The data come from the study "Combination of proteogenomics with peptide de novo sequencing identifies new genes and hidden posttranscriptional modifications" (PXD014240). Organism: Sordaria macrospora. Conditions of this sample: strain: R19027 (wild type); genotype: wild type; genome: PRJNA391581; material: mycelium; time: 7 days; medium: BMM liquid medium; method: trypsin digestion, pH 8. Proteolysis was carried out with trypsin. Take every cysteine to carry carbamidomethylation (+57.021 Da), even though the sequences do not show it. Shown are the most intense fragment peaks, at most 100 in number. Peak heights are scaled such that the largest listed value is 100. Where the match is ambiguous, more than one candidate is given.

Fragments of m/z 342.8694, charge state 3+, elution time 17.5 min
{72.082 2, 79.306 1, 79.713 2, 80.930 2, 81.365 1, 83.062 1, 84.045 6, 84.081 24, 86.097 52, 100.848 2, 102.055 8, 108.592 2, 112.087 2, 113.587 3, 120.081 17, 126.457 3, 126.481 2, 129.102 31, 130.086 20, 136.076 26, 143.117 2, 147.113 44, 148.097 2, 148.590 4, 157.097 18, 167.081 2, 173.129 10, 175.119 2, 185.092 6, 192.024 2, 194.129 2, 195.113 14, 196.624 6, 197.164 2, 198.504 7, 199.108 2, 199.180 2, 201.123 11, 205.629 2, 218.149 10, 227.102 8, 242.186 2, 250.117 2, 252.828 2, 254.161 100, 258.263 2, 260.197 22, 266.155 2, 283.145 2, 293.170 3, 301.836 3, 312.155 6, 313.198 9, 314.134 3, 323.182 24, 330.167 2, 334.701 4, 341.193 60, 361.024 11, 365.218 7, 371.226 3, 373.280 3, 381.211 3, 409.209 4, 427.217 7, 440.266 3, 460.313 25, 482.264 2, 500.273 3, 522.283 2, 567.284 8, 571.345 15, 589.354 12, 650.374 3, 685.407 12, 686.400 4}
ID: RPSPESLIK, probability 99%
Chemical formula: C45H79N13O14 | Calculated mass: 1025.5869 Da | Share of listed intensity explained: 75% | From protein: RPEL repeat protein (SMACR_07386, A0A8S8ZGV9) | Residues: 83-91 | Taxon: Sordaria macrospora | Specificity: one end was not made by the enzyme
Peak assignments: b2+ at 254.161, b3+ at 341.193, immonium L/I at 86.097, y1+ at 147.113, y1-H2O+ at 129.102, y4+ at 460.313, immonium K-NH3 at 84.081, b3-H2O+ at 323.182, y2+ at 260.197, y1-NH3+ at 130.086, PS-CO internal at 157.097, y5-H2O+ at 571.345, y5+ at 589.354, SL internal at 201.123, SL-CO internal at 173.129, a3+ at 313.198, immonium E at 102.055, b5+ at 567.284, PE internal at 227.102, PESL internal at 427.217, ESL-H2O internal at 312.155, PS internal at 185.092, immonium E-H2O at 84.045, y6+ at 686.400, y6-H2O++ at 334.701, y3+ at 373.280, SPE internal at 314.134, immonium R-NH3 at 112.087, ESL internal at 330.167, y2-H2O+ at 242.186, PS-H2O internal at 167.081, PE-CO internal at 199.108